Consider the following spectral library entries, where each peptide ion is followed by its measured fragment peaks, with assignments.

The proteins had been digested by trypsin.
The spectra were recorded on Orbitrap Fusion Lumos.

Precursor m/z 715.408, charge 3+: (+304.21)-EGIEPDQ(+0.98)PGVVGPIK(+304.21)
226.822 | 1.00
733.404 | 0.81 b4
451.320 | 0.74 y1
718.478 | 0.65 y4
1074.526 | 0.53 b7
418.298 | 0.50
661.456 | 0.38 y3
945.485 | 0.25 b6
602.381 | 0.25
604.362 | 0.23 b3
155.081 | 0.20 PG internal
634.380 | 0.20
817.544 | 0.19 y5
342.128 | 0.18 EPD internal
331.232 | 0.16 y3++
564.405 | 0.16 y2
254.149 | 0.15 PGV internal
305.214 | 0.14 cleaved tag
226.155 | 0.14
323.225 | 0.13
1046.530 | 0.11 a7
576.369 | 0.10 a3
496.202 | 0.09 PDQ(+0.98)PG internal
1228.607 | 0.09 b9
434.257 | 0.09 b1
491.280 | 0.08 b2
1056.520 | 0.08 b7-H2O
620.381 | 0.08
687.474 | 0.08
230.170 | 0.07
685.448 | 0.07
390.303 | 0.07
701.915 | 0.06
584.369 | 0.06
226.836 | 0.06
697.463 | 0.06
213.086 | 0.06 PD internal
388.289 | 0.05
1275.714 | 0.05
1270.711 | 0.05
1274.741 | 0.05
1155.919 | 0.05
1268.707 | 0.05
353.217 | 0.04 PGVV internal
802.482 | 0.04
314.134 | 0.04
706.416 | 0.04 y11++
325.223 | 0.04
1272.711 | 0.04
535.850 | 0.04 y8++
570.343 | 0.04
457.412 | 0.04
2007.284 | 0.04
293.502 | 0.03
263.877 | 0.03
Estimated confidence: confident

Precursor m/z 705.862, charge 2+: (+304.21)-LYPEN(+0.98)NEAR
435.723 | 1.00
489.241 | 0.77 y4
517.254 | 0.42
503.257 | 0.41
421.725 | 0.35
1249.573 | 0.29
371.693 | 0.28
581.361 | 0.28 b2
435.221 | 0.27
418.298 | 0.27 b1
604.267 | 0.26 y5
1255.593 | 0.25
380.207 | 0.23
343.183 | 0.21
246.156 | 0.21 y2
226.822 | 0.19
830.364 | 0.17 y7
1253.577 | 0.16
516.752 | 0.12
993.426 | 0.12 y8
922.483 | 0.12 b5
556.315 | 0.10
870.441 | 0.10
421.223 | 0.10
552.790 | 0.09
685.357 | 0.09
502.755 | 0.08
280.129 | 0.08
305.214 | 0.08 cleaved tag
427.209 | 0.08
371.192 | 0.08
390.305 | 0.08 a1
1252.568 | 0.08
665.839 | 0.07
1251.552 | 0.07
742.378 | 0.07
558.264 | 0.07
553.366 | 0.06 a2
566.788 | 0.06
278.661 | 0.06
807.454 | 0.06 b4
472.213 | 0.06 y4-NH3
494.741 | 0.06
426.713 | 0.06
662.457 | 0.05
379.705 | 0.05
1238.566 | 0.05
1033.505 | 0.04
661.453 | 0.04
264.663 | 0.04
263.101 | 0.04
1181.547 | 0.04
230.169 | 0.04
749.378 | 0.04
1237.569 | 0.04
219.149 | 0.03
678.344 | 0.03
869.437 | 0.03
741.375 | 0.03
329.184 | 0.03
813.335 | 0.03 y7-NH3
342.681 | 0.03
315.129 | 0.03 NEA internal
1106.502 | 0.03
Estimated confidence: confident

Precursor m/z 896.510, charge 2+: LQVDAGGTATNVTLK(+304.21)
665.452 | 1.00 y3
451.320 | 0.68 y1
242.150 | 0.59 b2
226.822 | 0.52
564.404 | 0.45 y2
979.610 | 0.44 y6
878.572 | 0.32
764.520 | 0.28 y4
1050.647 | 0.26 y7
1265.737 | 0.25 y10
1208.713 | 0.13 y9
1151.694 | 0.12 y8
1336.767 | 0.11 y11
225.123 | 0.10 b2-NH3
456.245 | 0.10 b4
341.218 | 0.09 b3
1550.872 | 0.09 y13
1451.810 | 0.08 y12
343.161 | 0.07 QVD internal
286.139 | 0.07 VDA internal
527.282 | 0.06 b5
455.189 | 0.06
1247.730 | 0.06 y10-H2O
414.198 | 0.05 QVDA internal
795.395 | 0.05 b9-H2O
326.134 | 0.05
300.156 | 0.05
216.098 | 0.05 TN internal
384.151 | 0.05
861.538 | 0.05 y5-NH3
386.203 | 0.04 ATNV internal
269.125 | 0.04 ATN-H2O internal
428.212 | 0.04
564.352 | 0.04
305.215 | 0.04 cleaved tag
1433.787 | 0.04 y12-H2O
769.348 | 0.04
399.222 | 0.04
287.135 | 0.04 ATN internal
979.733 | 0.04
402.160 | 0.04
357.176 | 0.04
388.289 | 0.04
554.256 | 0.04
655.304 | 0.04
511.215 | 0.04
230.169 | 0.03
438.235 | 0.03 b4-H2O
450.316 | 0.03
664.448 | 0.03
544.269 | 0.03
745.451 | 0.03
594.251 | 0.03
641.327 | 0.03 b7
454.191 | 0.03
724.361 | 0.03 b8-H2O
268.164 | 0.03
538.224 | 0.03
1033.625 | 0.03 y7-NH3
563.399 | 0.03
1032.648 | 0.03
215.102 | 0.03 VD internal
962.590 | 0.03 y6-NH3
755.370 | 0.03
Estimated confidence: confident

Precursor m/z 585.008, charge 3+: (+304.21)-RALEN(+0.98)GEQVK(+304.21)
445.257 | 1.00 b5++
226.824 | 0.58
864.510 | 0.44 y5
796.442 | 0.40
451.321 | 0.33 y1
396.749 | 0.31
889.505 | 0.27 b5
799.447 | 0.18
409.266 | 0.15
550.391 | 0.15 y2
728.372 | 0.14
798.446 | 0.14
602.318 | 0.13 b8++
387.744 | 0.11 b4++
323.225 | 0.10 b3++
1274.701 | 0.09 y9-H2O
305.215 | 0.08 cleaved tag
373.747 | 0.08
1430.744 | 0.08
1203.631 | 0.08 b8
538.290 | 0.07 b7++
774.482 | 0.06 b4
414.279 | 0.06
1008.621 | 0.06
678.450 | 0.05 y3
628.414 | 0.05 b3-NH3
661.418 | 0.05 y3-NH3
477.061 | 0.05
588.320 | 0.05
1432.730 | 0.05
515.325 | 0.04 b2-NH3
230.170 | 0.04
444.754 | 0.04
433.385 | 0.04
1075.565 | 0.04 b7
979.537 | 0.04 y6
1473.877 | 0.04
243.408 | 0.04
813.946 | 0.04
290.185 | 0.04
580.280 | 0.04
1444.767 | 0.04
459.573 | 0.03
450.314 | 0.03
1521.711 | 0.03
213.207 | 0.03
917.197 | 0.03
299.223 | 0.03
245.153 | 0.03
Estimated confidence: confident